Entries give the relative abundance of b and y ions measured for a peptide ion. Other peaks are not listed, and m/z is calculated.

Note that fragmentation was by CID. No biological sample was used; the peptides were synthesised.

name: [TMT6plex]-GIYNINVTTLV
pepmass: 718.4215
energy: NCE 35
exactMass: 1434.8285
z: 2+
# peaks
433.266 Th, 50.0 y4 | 646.377 Th, 50.0 y6 | 790.466 Th, 25.0 b5 | 1003.577 Th, 100.0 b7
1104.625 Th, 25.0 b8 | 1205.673 Th, 50.0 b9
//

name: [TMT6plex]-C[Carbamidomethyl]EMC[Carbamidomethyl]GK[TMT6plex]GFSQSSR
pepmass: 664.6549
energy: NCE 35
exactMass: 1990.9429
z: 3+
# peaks
262.151 Th, 4.0 y2 | 349.183 Th, 6.0 y3 | 384.685 Th, 1.0 y7 2+ | 390.201 Th, 18.0 b1
477.242 Th, 9.0 y4 | 519.243 Th, 48.0 b2 | 563.314 Th, 8.0 y8 2+ | 564.274 Th, 20.0 y5
591.825 Th, 27.0 y9 2+ | 612.801 Th, 74.0 b6 2+ | 641.311 Th, 47.0 b7 2+ | 650.284 Th, 53.0 b3
671.840 Th, 6.0 y10 2+ | 711.342 Th, 13.0 y6 | 714.846 Th, 79.0 b8 2+ | 737.361 Th, 95.0 y11 2+
758.362 Th, 40.0 b9 2+ | 768.363 Th, 33.0 y7 | 801.882 Th, 45.0 y12 2+ | 810.315 Th, 10.0 b4
822.391 Th, 75.0 b10 2+ | 865.907 Th, 27.0 b11 2+ | 867.336 Th, 7.0 b5 | 909.423 Th, 100.0 b12 2+
1125.621 Th, 1.0 y8 | 1182.643 Th, 3.0 y9 | 1342.673 Th, 2.0 y10
//

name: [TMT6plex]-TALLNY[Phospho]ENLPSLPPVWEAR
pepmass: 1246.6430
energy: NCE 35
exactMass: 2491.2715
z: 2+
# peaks
402.255 Th, 2.0 b2 | 515.339 Th, 5.0 b3 | 561.278 Th, 4.0 y4 | 628.423 Th, 6.0 b4
660.346 Th, 1.0 y5 | 742.466 Th, 5.0 b5 | 754.399 Th, 1.0 y13 2+ | 757.399 Th, 5.0 y6
854.452 Th, 100.0 y7 | 875.914 Th, 3.0 y14 2+ | 967.536 Th, 10.0 y8 | 985.496 Th, 8.0 b6
1054.568 Th, 5.0 y9 | 1081.538 Th, 10.0 y18 2+ | 1114.538 Th, 12.0 b7 | 1151.621 Th, 71.0 y10
1228.581 Th, 67.0 b8 | 1264.705 Th, 8.0 y11 | 1341.665 Th, 57.0 b9 | 1378.748 Th, 7.0 y12
1438.718 Th, 3.0 b10 | 1507.790 Th, 9.0 y13 | 1525.750 Th, 4.0 b11 | 1638.834 Th, 15.0 b12
1735.887 Th, 2.0 b13 | 1750.820 Th, 4.0 y14 | 1864.863 Th, 4.0 y15 | 1932.008 Th, 2.0 b15
1977.947 Th, 4.0 y16
//

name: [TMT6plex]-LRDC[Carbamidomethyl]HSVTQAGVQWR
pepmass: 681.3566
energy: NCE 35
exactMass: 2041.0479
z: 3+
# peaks
245.132 Th, 1.2 y3 2+ | 250.181 Th, 3.5 b2 2+ | 294.666 Th, 1.2 y4 2+ | 307.695 Th, 31.8 b3 2+
343.254 Th, 3.5 b1 | 358.696 Th, 2.4 y6 2+ | 361.198 Th, 4.7 y2 | 387.710 Th, 5.9 b4 2+
422.725 Th, 2.4 y7 2+ | 456.240 Th, 22.4 b5 2+ | 473.249 Th, 5.9 y8 2+ | 489.257 Th, 14.1 y3
499.756 Th, 50.6 b6 2+ | 522.783 Th, 2.4 y9 2+ | 549.290 Th, 52.9 b7 2+ | 566.299 Th, 5.9 y10 2+
588.325 Th, 10.6 y4 | 599.814 Th, 28.2 b8 2+ | 614.382 Th, 30.6 b3 | 634.828 Th, 7.1 y11 2+
645.347 Th, 84.7 y5 | 663.843 Th, 100.0 b9 2+ | 699.362 Th, 23.5 b10 2+ | 714.844 Th, 10.6 y12 2+
716.384 Th, 43.5 y6 | 727.872 Th, 17.7 b11 2+ | 772.357 Th, 5.9 y13 2+ | 774.413 Th, 5.9 b4
777.406 Th, 23.5 b12 2+ | 841.436 Th, 20.0 b13 2+ | 844.442 Th, 32.9 y7 | 850.408 Th, 9.4 y14 2+
911.472 Th, 9.4 b5 | 934.475 Th, 34.1 b14 2+ | 945.490 Th, 69.4 y8 | 998.504 Th, 2.4 b6
1044.558 Th, 15.3 y9 | 1097.572 Th, 5.9 b7 | 1131.591 Th, 15.3 y10 | 1198.620 Th, 2.4 b8
1268.649 Th, 3.5 y11 | 1428.680 Th, 9.4 y12
//

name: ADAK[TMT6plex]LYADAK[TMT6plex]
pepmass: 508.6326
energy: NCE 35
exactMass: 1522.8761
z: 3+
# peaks
187.071 Th, 1.0 b2 | 258.108 Th, 2.0 b3 | 308.187 Th, 6.0 b4 2+ | 317.192 Th, 2.0 y4 2+
364.729 Th, 21.0 b5 2+ | 376.276 Th, 29.0 y1 | 398.724 Th, 16.0 y5 2+ | 446.260 Th, 100.0 b6 2+
447.313 Th, 35.0 y2 | 455.266 Th, 7.0 y6 2+ | 481.779 Th, 50.0 b7 2+ | 539.293 Th, 29.0 b8 2+
562.340 Th, 59.0 y3 | 574.811 Th, 19.0 b9 2+ | 615.366 Th, 15.0 b4 | 633.377 Th, 85.0 y4
633.895 Th, 30.0 y7 2+ | 669.413 Th, 2.0 y8 2+ | 728.450 Th, 14.0 b5 | 796.440 Th, 18.0 y5
891.514 Th, 3.0 b6
//

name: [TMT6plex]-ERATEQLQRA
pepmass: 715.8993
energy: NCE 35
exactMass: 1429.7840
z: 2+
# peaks
246.156 Th, 1.0 y2 | 359.213 Th, 8.0 b1 | 374.215 Th, 2.0 y3 | 408.724 Th, 1.0 b5 2+
458.746 Th, 2.0 y8 2+ | 472.754 Th, 3.0 b6 2+ | 487.299 Th, 8.0 y4 | 515.314 Th, 12.0 b2
529.296 Th, 4.0 b7 2+ | 536.797 Th, 52.0 y9 2+ | 586.351 Th, 3.0 b3 | 593.325 Th, 9.0 b8 2+
615.357 Th, 45.0 y5 | 671.375 Th, 100.0 b9 2+ | 687.399 Th, 16.0 b4 | 744.400 Th, 2.0 y6
816.441 Th, 39.0 b5 | 845.448 Th, 6.0 y7 | 916.485 Th, 19.0 y8 | 944.500 Th, 4.0 b6
1057.584 Th, 5.0 b7 | 1072.586 Th, 4.0 y9 | 1185.642 Th, 9.0 b8
//